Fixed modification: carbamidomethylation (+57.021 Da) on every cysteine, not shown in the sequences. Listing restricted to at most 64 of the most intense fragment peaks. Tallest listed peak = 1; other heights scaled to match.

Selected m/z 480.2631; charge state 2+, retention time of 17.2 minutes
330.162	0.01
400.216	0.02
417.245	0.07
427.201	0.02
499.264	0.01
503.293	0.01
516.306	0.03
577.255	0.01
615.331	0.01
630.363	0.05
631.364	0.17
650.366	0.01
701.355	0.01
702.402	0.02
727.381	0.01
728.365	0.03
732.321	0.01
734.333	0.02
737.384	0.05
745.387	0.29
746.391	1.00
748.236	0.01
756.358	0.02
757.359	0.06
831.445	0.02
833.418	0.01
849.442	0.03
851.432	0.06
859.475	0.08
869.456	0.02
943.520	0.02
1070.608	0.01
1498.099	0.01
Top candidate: TIDNVLER
Probability: 99%
Modified residues: none
Elemental formula: C40H70N12O15
Precursor error: +3.4 ppm
Matched intensity: 23%
Cleavages seen: 4 of 7
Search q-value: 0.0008
Source protein: Synaptobrevin protein (AM587_10014908, W2HFU5)
Protein positions: 157-164
Organism: Phytophthora nicotianae
Neutral mass: 958.512 Da
Fragment ions: 745.387: y6, 417.245: y3, 630.363: y5, 516.306: y4, 728.365: y6-NH3, 400.216: y3-NH3, 330.162: b3, 727.381: y6-H2O

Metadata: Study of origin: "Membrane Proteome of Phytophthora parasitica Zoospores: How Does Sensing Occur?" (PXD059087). The sample analysed here came from Phytophthora nicotianae. Conditions of this sample: material: zoospore flagella membrane fraction; time: zoospore stage; medium: V8 liquid medium, then 2% water agar for 7 days, zoospores released in water; extract: membrane-enriched (Mem-PER), SDS-PAGE gel band in-gel tryptic digest. The peptides come from proteins digested with trypsin. MS instrument: timsTOF Pro.